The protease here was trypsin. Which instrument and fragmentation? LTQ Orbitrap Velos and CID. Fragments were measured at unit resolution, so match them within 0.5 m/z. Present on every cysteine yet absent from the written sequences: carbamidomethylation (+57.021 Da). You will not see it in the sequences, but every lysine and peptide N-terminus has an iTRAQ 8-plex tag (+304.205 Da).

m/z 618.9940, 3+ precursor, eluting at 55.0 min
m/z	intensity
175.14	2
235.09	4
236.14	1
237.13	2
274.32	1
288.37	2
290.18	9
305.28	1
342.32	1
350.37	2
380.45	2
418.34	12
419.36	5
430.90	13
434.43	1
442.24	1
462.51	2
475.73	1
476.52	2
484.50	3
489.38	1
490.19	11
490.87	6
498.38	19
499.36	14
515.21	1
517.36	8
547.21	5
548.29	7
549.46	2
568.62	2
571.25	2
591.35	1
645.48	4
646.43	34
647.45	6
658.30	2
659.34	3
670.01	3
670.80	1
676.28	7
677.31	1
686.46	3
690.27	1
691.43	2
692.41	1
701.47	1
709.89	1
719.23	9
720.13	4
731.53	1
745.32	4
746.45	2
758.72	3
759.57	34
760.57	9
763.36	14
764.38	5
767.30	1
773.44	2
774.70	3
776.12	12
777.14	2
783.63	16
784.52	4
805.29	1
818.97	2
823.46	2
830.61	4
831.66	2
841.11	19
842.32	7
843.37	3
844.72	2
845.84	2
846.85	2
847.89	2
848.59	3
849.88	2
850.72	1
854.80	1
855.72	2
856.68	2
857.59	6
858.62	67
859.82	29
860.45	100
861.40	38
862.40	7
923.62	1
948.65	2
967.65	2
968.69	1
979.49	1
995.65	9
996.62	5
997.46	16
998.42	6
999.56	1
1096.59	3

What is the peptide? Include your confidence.
  LVEIVHPSQEEDR (confidence 0.90)

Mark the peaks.
175.14 -> y1+; 290.18 -> y2+; 548.29 -> y4+; 676.28 -> y5+; 763.36 -> y6+; 860.45 -> y7+; 430.90 -> y7++; 997.46 -> y8+; 1096.59 -> y9+; 670.01 -> y11++; 418.34 -> b1+; 517.36 -> b2+; 646.43 -> b3+; 759.57 -> b4+; 858.62 -> b5+; 995.65 -> b6+; 498.38 -> b6++; 783.63 -> b11++; 841.11 -> b12++; 658.30 -> y5-H2O+; 659.34 -> y5-NH3+; 745.32 -> y6-H2O+; 830.61 -> a5+; 719.23 -> b10++ or y12++; 549.46 -> y4+ iso1; 647.45 -> b3+ iso1; 677.31 -> y5+ iso1; 746.45 -> y6-H2O+ iso1; 760.57 -> b4+ iso1; 764.38 -> y6+ iso1; 859.82 -> b5+ iso1; 861.40 -> y7+ iso1; 996.62 -> b6+ iso1; 998.42 -> y8+ iso1

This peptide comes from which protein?
Protein phosphatase 6, regulatory subunit 3 (Ppp6r3, A0ABK0LZ23, Rattus norvegicus), residues 195 to 207.